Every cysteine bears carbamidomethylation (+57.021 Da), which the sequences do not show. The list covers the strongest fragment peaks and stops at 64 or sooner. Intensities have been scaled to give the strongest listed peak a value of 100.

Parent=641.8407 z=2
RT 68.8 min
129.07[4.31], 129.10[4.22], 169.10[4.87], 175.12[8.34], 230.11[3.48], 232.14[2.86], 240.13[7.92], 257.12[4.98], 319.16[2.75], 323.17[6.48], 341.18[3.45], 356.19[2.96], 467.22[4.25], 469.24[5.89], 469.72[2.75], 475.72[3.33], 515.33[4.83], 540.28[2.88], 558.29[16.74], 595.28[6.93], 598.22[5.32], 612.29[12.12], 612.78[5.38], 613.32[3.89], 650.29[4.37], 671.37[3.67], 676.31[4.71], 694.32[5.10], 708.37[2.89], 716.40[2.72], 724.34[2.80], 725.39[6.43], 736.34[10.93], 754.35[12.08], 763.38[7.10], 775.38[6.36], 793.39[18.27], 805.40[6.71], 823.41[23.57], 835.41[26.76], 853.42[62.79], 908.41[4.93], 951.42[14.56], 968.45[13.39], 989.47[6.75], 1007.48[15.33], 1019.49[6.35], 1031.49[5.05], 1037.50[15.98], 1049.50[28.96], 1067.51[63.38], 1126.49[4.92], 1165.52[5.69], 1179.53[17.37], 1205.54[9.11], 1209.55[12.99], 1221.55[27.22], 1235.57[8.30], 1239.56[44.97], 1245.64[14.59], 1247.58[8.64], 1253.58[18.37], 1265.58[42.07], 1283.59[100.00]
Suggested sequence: GAQQNIIPAATGAA
Estimated confidence: 75%
Competing matches: other, probability 25%
Measured neutral mass: 1281.667 Da
Explained peaks: 129.07: b2; 257.12: b3; 319.16: y4; 540.28: y7-H2O; 558.29: y7; 595.28: b6-NH3; 671.37: y8; 708.37: b7-NH3; 725.39: b7

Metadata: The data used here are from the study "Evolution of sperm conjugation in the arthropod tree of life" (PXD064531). Conditions of this sample: organism: Cuerna striata; material: spermatostyles (pooled from several males); extract: SDS-PAGE gel slice, in-gel tryptic digest; fraction: gel slice 2. Protein cleavage by trypsin. Source instrument: Orbitrap Fusion Lumos.